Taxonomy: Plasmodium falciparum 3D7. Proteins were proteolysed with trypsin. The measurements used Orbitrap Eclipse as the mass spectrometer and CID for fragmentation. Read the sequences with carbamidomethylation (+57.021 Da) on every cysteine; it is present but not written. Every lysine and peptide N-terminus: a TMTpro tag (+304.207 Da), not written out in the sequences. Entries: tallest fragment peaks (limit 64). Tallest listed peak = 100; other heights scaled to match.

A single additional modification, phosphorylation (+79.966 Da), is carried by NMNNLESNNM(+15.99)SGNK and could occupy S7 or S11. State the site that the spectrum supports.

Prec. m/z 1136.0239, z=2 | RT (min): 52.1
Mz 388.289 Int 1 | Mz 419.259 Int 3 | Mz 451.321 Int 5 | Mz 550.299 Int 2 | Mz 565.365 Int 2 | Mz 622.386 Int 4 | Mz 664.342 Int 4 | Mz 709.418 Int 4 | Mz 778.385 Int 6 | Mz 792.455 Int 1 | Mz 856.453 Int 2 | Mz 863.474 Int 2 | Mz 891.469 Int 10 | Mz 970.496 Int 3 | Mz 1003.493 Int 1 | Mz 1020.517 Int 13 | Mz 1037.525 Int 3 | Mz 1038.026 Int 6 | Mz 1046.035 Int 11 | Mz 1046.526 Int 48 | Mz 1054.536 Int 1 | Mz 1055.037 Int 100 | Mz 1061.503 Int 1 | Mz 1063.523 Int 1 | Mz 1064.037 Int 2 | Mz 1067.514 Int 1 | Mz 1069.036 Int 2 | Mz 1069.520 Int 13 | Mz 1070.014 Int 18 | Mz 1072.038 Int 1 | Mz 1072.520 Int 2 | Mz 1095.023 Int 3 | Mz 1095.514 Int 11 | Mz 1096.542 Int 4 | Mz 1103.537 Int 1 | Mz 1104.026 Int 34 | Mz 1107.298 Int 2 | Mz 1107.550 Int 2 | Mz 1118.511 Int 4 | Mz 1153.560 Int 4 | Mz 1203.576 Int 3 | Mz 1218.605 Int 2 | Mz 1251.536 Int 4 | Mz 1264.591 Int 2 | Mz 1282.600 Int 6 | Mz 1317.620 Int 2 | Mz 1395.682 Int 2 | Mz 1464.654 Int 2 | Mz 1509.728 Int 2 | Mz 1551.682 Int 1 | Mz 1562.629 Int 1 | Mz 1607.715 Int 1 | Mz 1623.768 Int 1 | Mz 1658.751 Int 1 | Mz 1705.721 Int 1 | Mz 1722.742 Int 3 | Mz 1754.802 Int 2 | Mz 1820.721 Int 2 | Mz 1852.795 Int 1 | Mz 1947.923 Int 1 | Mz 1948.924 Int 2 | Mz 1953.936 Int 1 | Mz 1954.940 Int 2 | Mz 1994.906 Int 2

It is S7, and not S11, that fits y(4)+ at 709.418, y(5)+ at 856.453 and y(6)+ at 970.496. The modification resides on S7; written in full, NMNNLES(+79.97)NNM(+15.99)SGNK.

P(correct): 99%
Peak assignments:
451.321 → y(1)+
565.365 → y(2)+
622.386 → y(3)+
709.418 → y(4)+
856.453 → y(5)+
970.496 → y(6)+
1251.536 → y(8)+
1607.715 → y(11)+
1852.795 → y(13)+
419.259 → b(1)+
550.299 → b(2)+
664.342 → b(3)+
778.385 → b(4)+
891.469 → b(5)+
1020.517 → b(6)+
1562.629 → b(10)+
1820.721 → b(13)+
792.455 → y(5)-CH4SO+
1067.514 → y(7)-NH3+
1153.560 → y(8)-H3PO4+
1282.600 → y(9)-H3PO4+
1395.682 → y(10)-H3PO4+
1509.728 → y(11)-H3PO4+
1623.768 → y(12)-H3PO4+
1754.802 → y(13)-H3PO4+
1003.493 → b(6)-NH3+
1203.576 → b(8)-H3PO4+
1317.620 → b(9)-H3PO4+
1464.654 → b(10)-H3PO4+
1551.682 → b(11)-H3PO4+
1722.742 → b(13)-H3PO4+
863.474 → a(5)+
1104.026 → parent-CH4SO++